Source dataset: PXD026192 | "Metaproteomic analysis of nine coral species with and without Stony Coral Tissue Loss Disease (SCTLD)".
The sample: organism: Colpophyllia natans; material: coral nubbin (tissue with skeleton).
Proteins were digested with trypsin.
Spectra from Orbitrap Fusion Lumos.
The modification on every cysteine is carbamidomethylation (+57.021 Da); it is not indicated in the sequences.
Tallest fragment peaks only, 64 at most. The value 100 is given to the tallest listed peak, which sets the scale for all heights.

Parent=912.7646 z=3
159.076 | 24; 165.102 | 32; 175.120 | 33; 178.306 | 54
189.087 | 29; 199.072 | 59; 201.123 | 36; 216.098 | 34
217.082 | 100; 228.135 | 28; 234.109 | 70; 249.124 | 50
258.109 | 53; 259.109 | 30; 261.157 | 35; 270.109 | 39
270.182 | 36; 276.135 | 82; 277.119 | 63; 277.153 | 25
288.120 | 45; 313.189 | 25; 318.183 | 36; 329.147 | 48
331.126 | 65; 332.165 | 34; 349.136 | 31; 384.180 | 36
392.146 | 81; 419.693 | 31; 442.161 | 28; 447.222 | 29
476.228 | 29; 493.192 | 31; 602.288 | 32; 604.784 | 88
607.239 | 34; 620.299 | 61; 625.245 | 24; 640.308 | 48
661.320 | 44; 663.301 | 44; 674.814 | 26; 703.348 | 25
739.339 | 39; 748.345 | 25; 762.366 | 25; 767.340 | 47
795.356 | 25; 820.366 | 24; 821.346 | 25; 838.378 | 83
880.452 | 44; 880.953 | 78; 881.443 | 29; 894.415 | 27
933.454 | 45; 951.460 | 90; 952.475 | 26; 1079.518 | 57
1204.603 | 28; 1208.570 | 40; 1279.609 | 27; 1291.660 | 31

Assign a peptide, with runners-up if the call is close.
{"FQSSAVM[Oxidation]ALQEASEAYLVGLFEDTN": "confident, 99%"}

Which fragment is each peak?
216.098 -> y_2-H2O, 217.082 -> y_2-NH3, 234.109 -> y_2, 259.109 -> b_2-NH3, 270.109 -> internal EAS-H2O, 270.182 -> internal LVG, 276.135 -> b_2, 288.120 -> internal EAS, 313.189 -> internal ALQ, 318.183 -> internal GLF, 329.147 -> internal QEA, 331.126 -> y_3-H2O, 332.165 -> internal M[Oxidation]AL, 349.136 -> y_3, 392.146 -> internal FED, 447.222 -> internal GLFE, 493.192 -> internal FEDT, 602.288 -> b_6-H2O, 607.239 -> y_5-H2O, 620.299 -> b_6, 625.245 -> y_5, 767.340 -> b_7, 795.356 -> y_7, 820.366 -> b_8-H2O, 821.346 -> b_8-NH3, 838.378 -> b_8, 894.415 -> y_8, 933.454 -> b_9-H2O, 951.460 -> b_9, 1079.518 -> b_10, 1208.570 -> b_11, 1279.609 -> b_12